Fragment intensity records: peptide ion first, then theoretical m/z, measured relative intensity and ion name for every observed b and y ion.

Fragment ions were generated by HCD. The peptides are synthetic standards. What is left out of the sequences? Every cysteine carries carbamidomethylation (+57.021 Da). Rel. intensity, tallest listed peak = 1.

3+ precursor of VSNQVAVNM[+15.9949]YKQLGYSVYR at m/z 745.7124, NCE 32
175.12 / 0.047 y1+
187.11 / 0.027 b2+
301.15 / 0.009 b3+
429.21 / 0.034 b4+
524.28 / 0.041 y4+
557.31 / 0.013 y9++
712.36 / 0.010 y11++
744.37 / 0.092 y6+
746.38 / 1.000 b13++
769.38 / 0.037 y12++
818.91 / 0.041 y13++
854.43 / 0.098 y14++
857.45 / 0.062 y7+
903.96 / 0.080 y15++
959.46 / 0.011 b9+
985.51 / 0.072 y8+
1113.61 / 0.031 y9+

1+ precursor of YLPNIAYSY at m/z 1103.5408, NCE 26
269.11 / 0.013 y2+
277.15 / 0.030 b2+
432.18 / 0.016 y3+
488.25 / 0.143 b4+
503.21 / 0.008 y4+
601.33 / 0.252 b5+
616.30 / 0.046 y5+
672.37 / 0.360 b6+
730.34 / 0.009 y6+
827.39 / 1.000 y7+
835.43 / 0.240 b7+
922.47 / 0.098 b8+
940.48 / 0.028 y8+

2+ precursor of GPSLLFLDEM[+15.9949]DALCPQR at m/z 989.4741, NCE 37
155.08 / 0.258 b2+
175.12 / 0.282 y1+
242.11 / 0.629 b3+
303.18 / 0.032 y2+
355.20 / 0.192 b4+
400.23 / 0.698 y3+
468.28 / 0.087 b5+
560.26 / 0.415 y4+
615.35 / 0.047 b6+
673.35 / 0.187 y5+
744.38 / 1.000 y6+
859.41 / 0.224 y7+
1006.44 / 0.057 y8+
1135.49 / 0.090 y9+
1250.51 / 0.135 y10+
1363.60 / 0.116 y11+
1510.67 / 0.117 y12+
1623.75 / 0.031 y13+

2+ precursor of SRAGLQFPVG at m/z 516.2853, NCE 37
175.11 / 0.060 y2+
243.15 / 0.008 b5++
244.14 / 0.023 b2+
272.16 / 0.519 y3+
307.17 / 0.093 b6++
315.18 / 0.011 b3+
372.20 / 0.038 b4+
380.71 / 0.061 b7++
419.23 / 0.050 y4+
429.24 / 0.013 b8++
485.28 / 0.154 b5+
613.34 / 0.829 b6+
760.41 / 1.000 b7+

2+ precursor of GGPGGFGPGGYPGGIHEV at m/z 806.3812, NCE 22
212.10 / 0.036 b3+
247.13 / 0.008 y2+
269.12 / 0.082 b4+
326.15 / 0.192 b5+
384.19 / 0.192 y3+
473.21 / 0.628 b6+
497.27 / 0.017 y4+
530.24 / 0.294 b7+
541.77 / 0.031 y11++
554.29 / 0.035 y5+
570.28 / 0.043 y12++
611.31 / 0.040 y6+
627.29 / 0.018 b8+
643.81 / 0.078 y13++
672.32 / 0.077 y14++
683.32 / 0.223 b16++
684.31 / 0.052 b9+
708.37 / 0.762 y7+
741.33 / 0.060 b10+
747.84 / 0.350 b17++
749.36 / 1.000 y16++
777.87 / 0.064 y17++
871.43 / 0.076 y8+
904.39 / 0.317 b11+
928.45 / 0.073 y9+
985.47 / 0.036 y10+
1001.45 / 0.018 b12+
1058.47 / 0.015 b13+
1082.53 / 0.381 y11+
1115.49 / 0.009 b14+
1139.55 / 0.491 y12+
1228.57 / 0.061 b15+
1286.62 / 0.079 y13+
1343.64 / 0.049 y14+
1365.63 / 0.006 b16+
1400.66 / 0.026 y15+

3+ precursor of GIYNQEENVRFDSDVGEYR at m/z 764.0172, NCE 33
171.11 / 0.153 b2+
175.12 / 0.113 y1+
334.18 / 0.078 b3+
338.18 / 0.394 y2+
448.22 / 0.037 b4+
524.25 / 0.169 y4+
576.28 / 0.018 b5+
622.29 / 0.210 y10++
623.31 / 0.617 y5+
671.82 / 0.115 y11++
728.84 / 0.280 y12++
738.34 / 0.057 y6+
793.37 / 0.517 y13++
825.37 / 0.336 y7+
834.36 / 0.018 b7+
834.37 / 0.018 b14++
857.89 / 0.852 y14++
921.92 / 0.678 y15++
940.40 / 0.093 y8+
978.94 / 1.000 y16++
1060.47 / 0.857 y17++
1087.47 / 0.077 y9+

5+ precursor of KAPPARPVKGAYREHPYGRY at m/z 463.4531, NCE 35
182.08 / 0.014 y1+
200.14 / 0.034 b2+
297.19 / 0.005 b3+
311.20 / 0.003 b6++
328.16 / 0.579 y5++
338.18 / 0.003 y2+
395.20 / 0.153 y3+
499.58 / 0.007 y12+++
507.96 / 0.004 b14+++
553.65 / 0.024 b15+++
558.27 / 0.243 y4+
564.96 / 0.018 y14+++
616.99 / 0.004 y15+++
620.80 / 0.008 y9++
640.67 / 0.041 y16+++
655.32 / 0.090 y5+
656.32 / 0.046 y10++
659.36 / 0.017 b18+++
673.02 / 1.000 y17+++
684.83 / 0.060 y11++
705.37 / 0.047 y18+++
748.87 / 0.015 y12++
792.38 / 0.005 y6+
798.41 / 0.006 y13++
846.93 / 0.022 y14++

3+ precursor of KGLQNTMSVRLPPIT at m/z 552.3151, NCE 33
120.07 / 0.671 y1+
299.21 / 0.021 b3+
321.68 / 0.039 b6++
427.26 / 0.044 y4+
541.31 / 0.026 b5+
558.30 / 0.218 b10++
614.84 / 1.000 y11++
614.85 / 1.000 b11++
642.36 / 0.062 b6+
663.37 / 0.165 b12++
711.90 / 0.171 b13++
768.44 / 0.245 b14++
882.54 / 0.035 y8+